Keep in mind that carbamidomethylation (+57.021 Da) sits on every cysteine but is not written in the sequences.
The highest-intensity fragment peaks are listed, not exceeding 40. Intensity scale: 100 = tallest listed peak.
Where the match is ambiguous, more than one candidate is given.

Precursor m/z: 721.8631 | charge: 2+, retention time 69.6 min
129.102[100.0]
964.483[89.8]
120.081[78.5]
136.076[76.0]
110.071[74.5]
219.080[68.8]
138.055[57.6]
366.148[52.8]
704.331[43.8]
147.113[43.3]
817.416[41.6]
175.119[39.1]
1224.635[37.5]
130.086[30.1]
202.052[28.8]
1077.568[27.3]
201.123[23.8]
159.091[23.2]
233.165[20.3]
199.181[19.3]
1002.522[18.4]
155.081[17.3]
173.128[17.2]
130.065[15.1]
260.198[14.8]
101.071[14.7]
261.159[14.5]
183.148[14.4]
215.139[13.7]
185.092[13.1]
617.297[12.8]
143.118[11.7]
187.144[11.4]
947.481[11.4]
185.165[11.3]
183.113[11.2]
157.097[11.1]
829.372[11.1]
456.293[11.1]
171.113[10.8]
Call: AM[Oxidation]FIFLSNAGAER
Chance of being right: 0.99
Lower-ranked matches: none close
Formula: C64H99N17O19S
Explained intensity: 41%
Cleavages seen: 7 of 12
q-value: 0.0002
From protein: Torsin-1A (TOR1A, O14656)
Location: 201-213
Taxon: Homo sapiens
Precursor neutral mass: 1441.712 Da
Order not shown by the fragments: A1-M2, N8-E12
Fragment ions:
  120.081 F immonium
  155.081 b2-CH4SO
  175.119 y1
  219.080 b2
  366.148 b3
  617.297 y6
  704.331 y7
  817.416 y8
  964.483 y9
  1077.568 y10
  1224.635 y11

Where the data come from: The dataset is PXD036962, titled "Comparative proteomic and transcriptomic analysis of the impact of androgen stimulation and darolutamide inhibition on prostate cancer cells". Organism of origin: Homo sapiens. The sample: strain: VCaP; material: prostate cancer cell line. Cleavage enzyme: trypsin. Tandem mass spectra were obtained on Q Exactive Plus by means of HCD fragmentation.